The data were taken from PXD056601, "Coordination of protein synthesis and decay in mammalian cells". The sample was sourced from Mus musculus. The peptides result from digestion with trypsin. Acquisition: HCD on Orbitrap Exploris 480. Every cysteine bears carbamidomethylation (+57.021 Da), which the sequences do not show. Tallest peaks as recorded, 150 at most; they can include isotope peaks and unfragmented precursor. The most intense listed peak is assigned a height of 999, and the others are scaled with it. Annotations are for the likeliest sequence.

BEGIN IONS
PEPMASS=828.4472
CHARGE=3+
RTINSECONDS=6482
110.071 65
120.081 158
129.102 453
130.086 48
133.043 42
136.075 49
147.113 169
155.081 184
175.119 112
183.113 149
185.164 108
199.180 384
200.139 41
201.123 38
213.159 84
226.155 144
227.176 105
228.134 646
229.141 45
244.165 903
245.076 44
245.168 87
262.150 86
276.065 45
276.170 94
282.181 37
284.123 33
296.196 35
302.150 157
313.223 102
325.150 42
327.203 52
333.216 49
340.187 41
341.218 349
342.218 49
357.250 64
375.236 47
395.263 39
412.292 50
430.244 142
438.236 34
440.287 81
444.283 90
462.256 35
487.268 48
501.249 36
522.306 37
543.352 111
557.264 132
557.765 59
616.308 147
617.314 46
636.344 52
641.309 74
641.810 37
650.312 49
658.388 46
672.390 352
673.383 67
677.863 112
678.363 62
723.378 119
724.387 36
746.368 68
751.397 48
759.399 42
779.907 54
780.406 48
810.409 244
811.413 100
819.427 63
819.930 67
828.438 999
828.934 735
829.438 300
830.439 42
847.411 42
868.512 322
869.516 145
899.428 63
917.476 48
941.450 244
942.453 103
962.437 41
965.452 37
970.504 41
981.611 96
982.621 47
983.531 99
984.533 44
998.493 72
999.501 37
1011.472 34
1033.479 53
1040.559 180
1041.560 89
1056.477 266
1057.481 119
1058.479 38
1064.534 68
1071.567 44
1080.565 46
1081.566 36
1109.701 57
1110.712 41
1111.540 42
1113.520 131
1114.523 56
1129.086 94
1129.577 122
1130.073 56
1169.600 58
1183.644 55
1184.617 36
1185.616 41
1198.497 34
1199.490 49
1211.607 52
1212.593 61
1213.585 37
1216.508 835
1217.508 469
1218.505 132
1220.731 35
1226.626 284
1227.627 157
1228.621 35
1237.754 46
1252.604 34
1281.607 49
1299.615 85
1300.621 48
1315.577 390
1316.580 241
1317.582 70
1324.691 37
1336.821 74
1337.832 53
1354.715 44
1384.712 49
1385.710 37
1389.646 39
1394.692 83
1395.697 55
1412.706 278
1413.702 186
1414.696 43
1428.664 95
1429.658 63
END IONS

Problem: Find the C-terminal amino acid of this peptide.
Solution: Lysine (K).

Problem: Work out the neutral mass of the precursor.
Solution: Mass (neutral) 2482.320 Da, computed as (m/z − 1.00728) × 3.

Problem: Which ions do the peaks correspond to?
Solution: 129.102 = y1-H2O; 130.086 = y1-NH3; 147.113 = y1; 199.180 = a2; 227.176 = b2; 333.216 = y3; 462.256 = y4; 672.390 = y6; 868.512 = y8; 869.516 = y8 isotope; 981.611 = y9; 982.621 = y9 isotope; 1071.567 = y20^2+; 1109.701 = y10; 1110.712 = y10 isotope; 1129.086 = y21^2+; 1185.616 = y22^2+; 1220.731 = y11-NH3; 1237.754 = y11; 1336.821 = y12; 1337.832 = y12 isotope

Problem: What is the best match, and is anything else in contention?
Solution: ILDDSDSNTSVVQKLPVPLESVK
How sure: almost certain, 99%